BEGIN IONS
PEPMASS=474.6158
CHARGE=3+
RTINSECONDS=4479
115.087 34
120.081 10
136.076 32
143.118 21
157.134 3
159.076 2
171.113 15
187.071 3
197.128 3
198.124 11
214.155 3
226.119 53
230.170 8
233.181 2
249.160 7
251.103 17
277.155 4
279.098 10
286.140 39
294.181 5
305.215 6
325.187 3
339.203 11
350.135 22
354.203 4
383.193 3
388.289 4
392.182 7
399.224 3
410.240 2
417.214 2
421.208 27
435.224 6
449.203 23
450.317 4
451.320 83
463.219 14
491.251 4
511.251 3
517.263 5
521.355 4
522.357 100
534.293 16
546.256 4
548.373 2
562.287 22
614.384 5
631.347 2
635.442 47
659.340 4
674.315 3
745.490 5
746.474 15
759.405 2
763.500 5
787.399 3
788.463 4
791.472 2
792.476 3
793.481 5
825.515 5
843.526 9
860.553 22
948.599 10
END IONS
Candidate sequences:
#1 VADYIPQLAK[TMTpro] (0.99)
Modified residues: a TMTpro tag on K10; Elemental formula: C60[13C]7H109N13[15N]2O18; Error: +0.4 ppm; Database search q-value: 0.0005; Protein match: Glutaminase kidney isoform, mitochondrial (Gls, P13264); Residues: 251-260; Stretches of unproven order: V1-A2
Ions assigned:
136.076	imm Y
143.118	a_2
159.076	int(AD-28)
171.113	b_2
187.071	int(AD)
198.124	int(PQ-28)
226.119	int(PQ)
249.160	int(YI-28)
251.103	int(DY-28)
277.155	int(YI)
279.098	int(DY)
286.140	b_3
305.215	whole tag
339.203	int(IPQ)
350.135	int(ADY)
392.182	int(DYI)
410.240	int(PQLA)
421.208	a_4
449.203	b_4
451.320	y_1
463.219	int(ADYI)
522.357	y_2
534.293	a_5
562.287	b_5
631.347	a_6
635.442	y_3
659.340	b_6
745.490	y_4-18
746.474	y_4-17
759.405	a_7
763.500	y_4
787.399	b_7
843.526	y_5-17
860.553	y_5

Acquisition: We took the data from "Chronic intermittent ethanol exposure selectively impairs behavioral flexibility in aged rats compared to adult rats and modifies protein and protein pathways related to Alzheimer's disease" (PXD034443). Taxon: Rattus norvegicus. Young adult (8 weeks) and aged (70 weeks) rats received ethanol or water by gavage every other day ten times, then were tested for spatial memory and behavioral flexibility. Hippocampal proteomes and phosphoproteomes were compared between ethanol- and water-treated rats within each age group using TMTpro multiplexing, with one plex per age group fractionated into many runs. Recorded for this sample: material: hippocampus; time: young adult (8 weeks old at start); tmt mix: ethanol gavage and water gavage rats; fraction: 2. Enzyme: trypsin. MS used: Q Exactive HF.